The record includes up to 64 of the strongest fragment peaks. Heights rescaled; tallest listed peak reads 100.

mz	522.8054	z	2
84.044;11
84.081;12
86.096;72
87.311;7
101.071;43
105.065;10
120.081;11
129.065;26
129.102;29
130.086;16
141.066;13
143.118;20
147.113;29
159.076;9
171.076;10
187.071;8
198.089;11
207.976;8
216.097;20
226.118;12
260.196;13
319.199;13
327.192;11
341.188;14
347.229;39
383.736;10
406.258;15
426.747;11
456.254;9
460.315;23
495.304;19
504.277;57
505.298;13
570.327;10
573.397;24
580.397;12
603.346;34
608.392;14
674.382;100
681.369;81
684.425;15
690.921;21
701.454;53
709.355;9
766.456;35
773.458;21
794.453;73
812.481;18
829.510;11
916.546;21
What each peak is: y_1 +K 147.113; y_2 +L 260.196; y_3 +S 347.229; y_4 +L 460.315; y_5 +L 573.397; y_6 +Q 701.454; y_7 +Q 829.510; y_8 +S 916.546; b_2 +GA 129.065; b_3 +S 216.097; y_1-H2O 129.102; y_1-NH3 130.086; y_6-NH3 684.425; y_7-NH3 812.481; y_7-H2O++ 406.258; b_3-H2O 198.089; a_2 101.071; int AS-H2O 141.066; int AS 159.076; immonium Q-NH3 84.044; immonium K-NH3 84.081; immonium L/I 86.096
Candidates, best first: {"GASQQLLSLK": 0.99}
Modifications: none
Matched intensity: 44%
Backbone bonds with an ion: 8 of 9
Species: Toxoplasma gondii
Stretches of unproven order: G1-A2
Probably co-isolated: ADLRPQIVAVGQTAK, charge 3, m/z 522.97; its peaks: b_2 187.071; y_3 319.199; b_4 456.254; y_5 504.277; y_6 603.346; y_7 674.382; b_6 681.369; b_7 794.453

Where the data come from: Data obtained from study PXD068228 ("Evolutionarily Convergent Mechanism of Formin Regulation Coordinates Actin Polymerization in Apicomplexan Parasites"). The sample is from Toxoplasma gondii ME49. Digested with trypsin. What were the spectra measured on? Orbitrap Eclipse.